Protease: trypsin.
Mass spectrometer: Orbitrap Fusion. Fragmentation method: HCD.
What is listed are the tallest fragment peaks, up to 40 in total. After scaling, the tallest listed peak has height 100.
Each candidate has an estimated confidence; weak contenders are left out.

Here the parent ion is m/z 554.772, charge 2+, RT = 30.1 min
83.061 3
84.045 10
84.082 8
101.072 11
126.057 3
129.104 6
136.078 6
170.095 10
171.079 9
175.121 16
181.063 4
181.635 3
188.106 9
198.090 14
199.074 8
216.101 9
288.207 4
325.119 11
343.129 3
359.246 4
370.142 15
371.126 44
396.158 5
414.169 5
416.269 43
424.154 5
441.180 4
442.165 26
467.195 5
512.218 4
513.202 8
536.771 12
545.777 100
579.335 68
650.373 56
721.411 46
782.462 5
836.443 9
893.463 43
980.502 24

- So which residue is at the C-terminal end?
  R = arginine.

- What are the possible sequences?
  QSGDAAYGALR
Certainty: 99%

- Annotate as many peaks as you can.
  545.78 precursor-18^2; 579.34 y_5; 650.37 y_6; 721.41 y_7; 371.13 b_4-17; 893.46 y_9; 416.27 y_4; 442.17 b_5-17; 980.50 y_10; 175.12 y_1; 370.14 b_4-18; 198.09 b_2-18; 101.07 a_1; 84.05 immonium Q-17; 836.44 y_8; 216.10 b_2; 188.11 a_2; 199.07 b_2-17; 513.20 b_6-17; 136.08 immonium Y; 288.21 y_2; 441.18 b_5-18; 359.25 y_3; 512.22 b_6-18

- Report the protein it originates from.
  Methionine S-methyltransferase (MMT1, Q9LTB2), residues 16 to 26 (other genes whose proteins hold it: 2).

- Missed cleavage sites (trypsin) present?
  Count: 0.